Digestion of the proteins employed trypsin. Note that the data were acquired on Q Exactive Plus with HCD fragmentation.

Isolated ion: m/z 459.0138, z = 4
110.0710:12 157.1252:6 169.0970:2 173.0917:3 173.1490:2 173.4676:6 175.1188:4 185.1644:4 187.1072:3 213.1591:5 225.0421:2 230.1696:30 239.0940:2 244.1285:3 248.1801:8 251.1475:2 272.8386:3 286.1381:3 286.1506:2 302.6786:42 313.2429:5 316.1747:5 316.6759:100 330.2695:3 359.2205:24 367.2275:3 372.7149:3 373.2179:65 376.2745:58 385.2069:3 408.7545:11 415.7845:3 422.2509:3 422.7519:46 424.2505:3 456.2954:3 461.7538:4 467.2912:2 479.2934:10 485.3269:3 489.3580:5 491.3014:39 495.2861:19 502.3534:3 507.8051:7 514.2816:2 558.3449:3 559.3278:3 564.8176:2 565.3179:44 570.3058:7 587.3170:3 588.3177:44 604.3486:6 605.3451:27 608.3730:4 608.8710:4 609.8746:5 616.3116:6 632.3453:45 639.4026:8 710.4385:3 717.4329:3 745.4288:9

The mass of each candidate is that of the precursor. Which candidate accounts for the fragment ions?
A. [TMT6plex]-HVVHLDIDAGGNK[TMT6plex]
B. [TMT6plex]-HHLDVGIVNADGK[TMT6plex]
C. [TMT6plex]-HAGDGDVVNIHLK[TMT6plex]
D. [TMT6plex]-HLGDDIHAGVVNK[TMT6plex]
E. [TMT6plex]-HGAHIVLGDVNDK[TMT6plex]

E, i.e. [TMT6plex]-HGAHIVLGDVNDK[TMT6plex].

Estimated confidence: 0.99
Assignments:
* 110.07 = H immonium
* 185.16 = int(IV-28)
* 213.16 = int(IV)
* 230.17 = whole tag
* 251.15 = int(HI)
* 286.14 = int(LGD)
* 316.68 = b4^2
* 367.23 = b1
* 373.22 = b5^2
* 376.27 = y1
* 385.21 = int(VLGD)
* 422.75 = b6^2
* 424.25 = b2
* 467.29 = a3
* 479.29 = b7^2
* 491.30 = y2
* 495.29 = b3
* 507.81 = b8^2
* 565.32 = b9^2
* 588.32 = y3-17
* 604.35 = a4
* 605.35 = y3
* 632.35 = b4
* 717.43 = a5
* 745.43 = b5